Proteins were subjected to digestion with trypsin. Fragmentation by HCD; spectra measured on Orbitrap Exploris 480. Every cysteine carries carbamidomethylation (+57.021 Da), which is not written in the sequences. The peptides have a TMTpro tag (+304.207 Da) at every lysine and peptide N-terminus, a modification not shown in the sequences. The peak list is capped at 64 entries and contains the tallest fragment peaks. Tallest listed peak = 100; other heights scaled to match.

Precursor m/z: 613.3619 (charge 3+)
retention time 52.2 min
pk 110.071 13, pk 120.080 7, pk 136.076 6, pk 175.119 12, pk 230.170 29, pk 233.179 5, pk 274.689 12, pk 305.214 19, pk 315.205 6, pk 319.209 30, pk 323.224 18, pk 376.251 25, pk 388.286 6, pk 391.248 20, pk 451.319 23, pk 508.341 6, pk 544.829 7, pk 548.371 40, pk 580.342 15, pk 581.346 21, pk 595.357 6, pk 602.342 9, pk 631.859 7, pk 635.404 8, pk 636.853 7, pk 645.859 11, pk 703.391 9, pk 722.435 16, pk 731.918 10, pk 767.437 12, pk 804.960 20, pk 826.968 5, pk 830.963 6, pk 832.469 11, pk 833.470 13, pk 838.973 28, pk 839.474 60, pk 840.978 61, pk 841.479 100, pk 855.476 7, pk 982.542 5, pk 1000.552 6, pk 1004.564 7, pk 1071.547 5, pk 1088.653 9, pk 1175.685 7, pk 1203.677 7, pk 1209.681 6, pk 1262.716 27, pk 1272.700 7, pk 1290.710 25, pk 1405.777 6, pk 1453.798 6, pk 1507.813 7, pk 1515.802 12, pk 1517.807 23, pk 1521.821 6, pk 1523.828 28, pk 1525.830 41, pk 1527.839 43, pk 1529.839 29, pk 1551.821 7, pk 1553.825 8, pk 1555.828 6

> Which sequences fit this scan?
APRPFGSVSSPK
Probability: 99%

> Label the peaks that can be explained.
- 451.319: y(1)
- 548.371: y(2)
- 274.689: y(2)(2+)
- 635.404: y(3)
- 722.435: y(4)
- 1209.681: y(9)
- 731.918: y(11)(2+)
- 376.251: b(1)
- 315.205: b(3)(2+)
- 1203.677: b(9)
- 602.342: b(9)(2+)
- 1290.710: b(10)
- 645.859: b(10)(2+)
- 1000.552: b(7)-17
- 1272.700: b(10)-18
- 636.853: b(10)-18(2+)
- 1175.685: a(9)
- 1262.716: a(10)
- 120.080: imm. F
- 305.214: cleaved tag

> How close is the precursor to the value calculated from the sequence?
Since the calculated m/z is 613.3642, the error works out to -3.7 ppm.

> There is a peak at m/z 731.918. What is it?
That's y(11)(2+) at m/z 731.918, in other words the last 11 residues (PRPFGSVSSPK), charge 2+.

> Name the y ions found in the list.
y1, y2, y3, y4, y9 and y11.